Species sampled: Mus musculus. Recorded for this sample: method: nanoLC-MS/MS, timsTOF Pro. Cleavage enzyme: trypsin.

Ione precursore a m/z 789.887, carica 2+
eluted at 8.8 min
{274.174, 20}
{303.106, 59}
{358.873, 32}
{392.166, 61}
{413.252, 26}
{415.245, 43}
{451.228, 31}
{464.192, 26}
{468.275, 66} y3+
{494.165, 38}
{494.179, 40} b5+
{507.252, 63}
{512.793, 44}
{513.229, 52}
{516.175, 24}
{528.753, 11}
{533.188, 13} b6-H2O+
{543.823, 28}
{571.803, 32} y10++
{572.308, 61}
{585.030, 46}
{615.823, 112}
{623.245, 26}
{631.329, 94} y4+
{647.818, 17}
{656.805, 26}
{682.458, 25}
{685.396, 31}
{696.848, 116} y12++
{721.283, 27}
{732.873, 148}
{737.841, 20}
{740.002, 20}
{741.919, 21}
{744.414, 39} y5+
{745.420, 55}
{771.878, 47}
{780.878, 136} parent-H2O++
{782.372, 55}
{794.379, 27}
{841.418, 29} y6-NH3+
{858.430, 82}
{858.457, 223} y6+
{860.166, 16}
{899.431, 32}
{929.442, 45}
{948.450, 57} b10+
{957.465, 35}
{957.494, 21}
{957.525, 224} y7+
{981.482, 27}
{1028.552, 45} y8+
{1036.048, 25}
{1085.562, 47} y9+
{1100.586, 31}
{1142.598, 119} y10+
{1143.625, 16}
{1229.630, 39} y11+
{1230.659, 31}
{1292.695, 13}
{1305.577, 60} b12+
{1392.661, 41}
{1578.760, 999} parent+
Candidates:
1) DAYSGGAVNLYH(+57.02)VR, 85%
PTMs: carbamidomethylation on H12
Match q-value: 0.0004
Observed mass: 1577.759 Da
Order not fixed by the main ion series: D1-A2, V13-R14